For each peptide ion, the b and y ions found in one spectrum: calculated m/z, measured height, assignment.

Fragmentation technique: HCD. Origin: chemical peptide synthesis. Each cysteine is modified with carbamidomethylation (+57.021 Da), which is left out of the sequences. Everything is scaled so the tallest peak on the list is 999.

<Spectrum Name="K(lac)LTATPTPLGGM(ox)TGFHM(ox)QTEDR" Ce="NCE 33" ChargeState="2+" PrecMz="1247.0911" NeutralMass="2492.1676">
<mz_values>175.119 290.146 314.207 415.255 486.292 520.236 587.340 795.330 854.875 932.389</mz_values>
<intensity_values>390 193 999 934 266 148 171 256 245 136</intensity_values>
<ann>"y1" "y2" "b2" "b3" "b4" "y4" "b5" "y6" "y15++" "y7"</ann>
</Spectrum>

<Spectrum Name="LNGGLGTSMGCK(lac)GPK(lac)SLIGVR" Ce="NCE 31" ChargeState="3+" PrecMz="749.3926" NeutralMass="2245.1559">
<mz_values>175.119 228.134 274.187 285.156 331.209 342.177 444.293 471.293 499.803 512.283 557.377 613.330 624.789 644.409 700.362 708.387 831.403 844.525 867.948 941.578 958.484 986.995 998.599 1198.715 1248.571 1415.767 1546.808</mz_values>
<intensity_values>371 394 66 191 739 139 342 687 76 96 236 31 120 301 206 138 21 256 17 719 83 35 999 287 11 64 37</intensity_values>
<ann>"y1" "b2" "y2" "b3" "y3" "b4" "y4" "y8++" "y9++" "b6" "y5" "b7" "b12++" "y6" "b8" "y12++" "b9" "y7" "y15++" "y8" "b18++" "b19++" "y9" "y10" "b12" "y12" "y13"</ann>
</Spectrum>

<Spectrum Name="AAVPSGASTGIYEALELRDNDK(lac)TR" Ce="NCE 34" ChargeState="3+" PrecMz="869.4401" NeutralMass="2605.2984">
<mz_values>143.081 175.119 242.150 276.167 296.158 339.203 476.283 545.286 591.310 609.807 666.349 701.868 705.353 766.389 820.380 847.921 904.463 932.974 983.497 1027.013 1062.532 1089.565 1091.043 1134.559 1166.077 1183.085 1402.729</mz_values>
<intensity_values>181 159 123 14 17 15 381 59 16 12 26 127 170 51 39 182 92 305 229 490 157 47 469 736 35 999 16</intensity_values>
<ann>"b2" "y1" "b3" "y2" "y4++" "b4" "y3" "y8++" "y4" "y9++" "y10++" "y11++" "y5" "y12++" "y6" "y13++" "y14++" "y15++" "y16++" "y17++" "y18++" "y8" "y19++" "y20++" "b22++" "y21++" "y11"</ann>
</Spectrum>

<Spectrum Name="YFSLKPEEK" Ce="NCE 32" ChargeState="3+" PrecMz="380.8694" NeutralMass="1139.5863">
<mz_values>147.113 203.103 251.629 276.155 311.139 315.676 372.219 398.171 405.198 415.735 489.269 502.251 630.346 743.430 830.462</mz_values>
<intensity_values>457 7 124 398 188 119 224 71 51 880 469 999 409 175 114</intensity_values>
<ann>"y1" "y3++" "y4++" "y2" "b2" "y5++" "y6++" "b3" "y3" "y7++" "y8++" "y4" "y5" "y6" "y7"</ann>
</Spectrum>

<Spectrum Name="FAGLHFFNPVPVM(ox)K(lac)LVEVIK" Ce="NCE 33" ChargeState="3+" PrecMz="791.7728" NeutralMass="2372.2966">
<mz_values>147.113 219.113 260.197 276.134 359.265 389.218 467.732 488.308 516.259 526.277 587.376 622.370 673.346 700.460 820.414 900.576 924.521 934.457 1047.612 1057.561 1113.621 1130.578 1146.680 1243.733</mz_values>
<intensity_values>115 40 33 35 25 35 86 49 73 91 45 106 137 58 128 51 27 999 74 29 57 105 54 466</intensity_values>
<ann>"y1" "b2" "y2" "b3" "y3" "b4" "b8++" "y4" "b9++" "b5" "y5" "y10++" "b6" "y6" "b7" "y7" "y15++" "b8" "y8" "b18++" "y19++" "b10" "y9" "y10"</ann>
</Spectrum>

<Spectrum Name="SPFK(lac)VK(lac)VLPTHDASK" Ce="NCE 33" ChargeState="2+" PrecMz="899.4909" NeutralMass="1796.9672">
<mz_values>147.113 185.092 532.277 557.268 631.345 755.368 868.452 967.521 1167.637 1266.705</mz_values>
<intensity_values>578 309 580 202 253 999 348 293 310 237</intensity_values>
<ann>"y1" "b2" "b4" "y5" "b5" "y7" "y8" "y9" "y10" "y11"</ann>
</Spectrum>

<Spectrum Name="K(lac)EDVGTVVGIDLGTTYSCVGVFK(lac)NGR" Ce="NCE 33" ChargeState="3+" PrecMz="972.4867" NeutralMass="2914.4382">
<mz_values>175.119 330.166 346.183 445.193 544.261 546.299 693.368 792.436 849.458 900.467 948.526 957.489 979.986 1185.600</mz_values>
<intensity_values>999 688 129 165 54 147 313 62 550 85 167 80 142 126</intensity_values>
<ann>"y1" "b2" "y3" "b3" "b4" "y4" "y5" "y6" "y7" "b8" "y8" "b9" "y17++" "b11"</ann>
</Spectrum>

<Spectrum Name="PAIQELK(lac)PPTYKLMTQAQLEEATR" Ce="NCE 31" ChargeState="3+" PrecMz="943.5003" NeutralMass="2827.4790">
<mz_values>169.097 175.119 276.167 282.181 347.204 410.240 476.246 539.282 605.289 639.311 652.366 718.373 719.901 776.443 846.432 917.469 1045.527 1046.588 1145.609 1146.575 1210.130 1274.160 1277.615 1390.699 1438.794 1682.919 1783.966</mz_values>
<intensity_values>788 999 116 507 202 346 268 152 614 189 245 262 239 292 365 340 487 39 484 486 428 99 585 234 40 40 61</intensity_values>
<ann>"b2" "y1" "y2" "b3" "y3" "b4" "y4" "b5" "y5" "y11++" "b6" "y6" "b12++" "b13++" "y7" "y8" "y9" "b9" "y19++" "y10" "y20++" "y21++" "y11" "y12" "b12" "b14" "b15"</ann>
</Spectrum>

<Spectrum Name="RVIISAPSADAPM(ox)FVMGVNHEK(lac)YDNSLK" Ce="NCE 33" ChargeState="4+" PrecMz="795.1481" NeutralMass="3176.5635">
<mz_values>147.113 256.177 260.197 320.711 347.229 369.237 369.261 412.753 461.272 482.345 505.785 541.304 569.377 576.299 589.830 640.414 660.315 663.348 699.664 709.849 723.343 738.360 739.362 803.880 824.499 853.414 895.536 926.949 939.478 1000.466 1010.563 1048.993 1068.521 1081.600 1084.511 1142.025 1178.653 1205.580 1221.059 1269.586 1319.623 1325.688 1418.691 1459.694 1475.713 1606.753 1705.821 1852.890</mz_values>
<intensity_values>94 11 61 15 62 23 66 28 141 138 68 22 163 55 7 999 48 7 276 12 7 113 128 195 112 130 77 247 120 87 910 270 111 503 24 25 15 83 16 12 129 8 29 18 113 102 21 17</intensity_values>
<ann>"y1" "b2" "y2" "b6++" "y3" "b7++" "b3" "b8++" "y4" "b4" "b10++" "b11++" "b5" "y5" "b12++" "b6" "y10++" "b13++" "y17+++" "y11++" "y18+++" "y12++" "y6" "y13++" "b8" "y14++" "b9" "y15++" "y7" "y16++" "b10" "y17++" "y8" "b11" "y18++" "y19++" "b12" "y9" "y21++" "y22++" "y10" "b13" "y11" "b26++" "y12" "y13" "y14" "y15"</ann>
</Spectrum>

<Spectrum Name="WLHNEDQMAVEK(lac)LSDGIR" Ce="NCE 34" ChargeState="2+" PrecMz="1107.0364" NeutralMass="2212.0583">
<mz_values>175.119 345.224 437.230 460.251 547.283 551.273 660.367 680.315 795.342 860.484 957.455 989.526 1013.997 1054.441 1088.595 1125.478 1159.632 1290.672 1418.731 1533.758 1553.705 1662.800 1776.843</mz_values>
<intensity_values>435 999 444 56 188 86 155 83 104 265 370 384 84 86 282 59 482 268 255 196 55 208 352</intensity_values>
<ann>"y1" "y3" "b3" "y4" "y5" "b4" "y6" "b5" "b6" "y7" "y16++" "y8" "y17++" "b8" "y9" "b9" "y10" "y11" "y12" "y13" "b12" "y14" "y15"</ann>
</Spectrum>

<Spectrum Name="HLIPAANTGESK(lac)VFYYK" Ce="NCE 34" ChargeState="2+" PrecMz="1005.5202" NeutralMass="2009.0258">
<mz_values>147.113 251.150 310.176 364.234 473.239 603.361 620.308 646.336 719.376 823.907 1004.516 1006.524 1091.548 1192.589 1291.664 1293.636 1390.733 1407.679 1478.716 1646.806 1759.890</mz_values>
<intensity_values>69 999 125 493 85 25 133 18 52 21 39 173 35 61 41 46 29 38 28 322 43</intensity_values>
<ann>"y1" "b2" "y2" "b3" "y3" "b6" "y4" "b12++" "y5" "y14++" "b10" "y7" "b11" "y9" "b12" "y10" "b13" "y11" "y12" "y14" "y15"</ann>
</Spectrum>

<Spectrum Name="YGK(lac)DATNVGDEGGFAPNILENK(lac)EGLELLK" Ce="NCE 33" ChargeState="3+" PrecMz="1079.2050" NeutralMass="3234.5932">
<mz_values>147.113 187.144 221.092 260.197 421.208 502.324 536.235 607.272 672.429 801.472 841.472 876.991 921.431 950.525 1007.546 1072.068 1158.092 1207.626 1264.648 1357.757 1681.937</mz_values>
<intensity_values>425 257 139 481 999 249 564 240 346 187 894 340 264 179 257 193 696 209 155 521 799</intensity_values>
<ann>"y1" "y3++" "b2" "y2" "b3" "y4" "b4" "b5" "y6" "y7" "y14++" "y15++" "b8" "y16++" "y18++" "y19++" "y21++" "y22++" "y23++" "y11" "y14"</ann>
</Spectrum>

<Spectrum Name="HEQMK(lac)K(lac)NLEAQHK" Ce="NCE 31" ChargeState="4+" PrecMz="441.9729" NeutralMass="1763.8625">
<mz_values>142.589 147.113 242.137 267.109 284.172 306.659 347.189 363.201 395.167 412.230 413.895 420.222 463.724 483.267 520.280 520.745 526.208 540.260 543.275 577.287 620.338 685.858 725.394 726.324 839.437 926.440 1039.553 1040.483</mz_values>
<intensity_values>14 551 212 981 841 4 79 144 896 137 112 607 22 742 999 51 822 45 35 21 393 24 397 472 344 29 52 39</intensity_values>
<ann>"y2++" "y1" "y4++" "b2" "y2" "y5++" "y8+++" "y6++" "b3" "y3" "y9+++" "y7++" "b6++" "y4" "y8++" "b7++" "b4" "b12+++" "y12+++" "b8++" "y9++" "y10++" "y6" "b5" "y7" "b6" "y8" "b7"</ann>
</Spectrum>

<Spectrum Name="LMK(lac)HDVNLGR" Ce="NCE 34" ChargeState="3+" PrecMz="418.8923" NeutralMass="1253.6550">
<mz_values>175.119 232.140 245.132 291.657 345.224 349.171 405.714 445.248 459.267 505.773 558.336 571.293 582.307 673.363 697.334 796.402 810.422 910.445 1010.538</mz_values>
<intensity_values>460 281 27 45 289 86 703 60 634 267 669 94 25 999 97 20 770 20 73</intensity_values>
<ann>"y1" "y2" "b2" "b4++" "y3" "b5++" "y7++" "b3" "y4" "y8++" "y5" "y9++" "b4" "y6" "b5" "b6" "y7" "b7" "y8"</ann>
</Spectrum>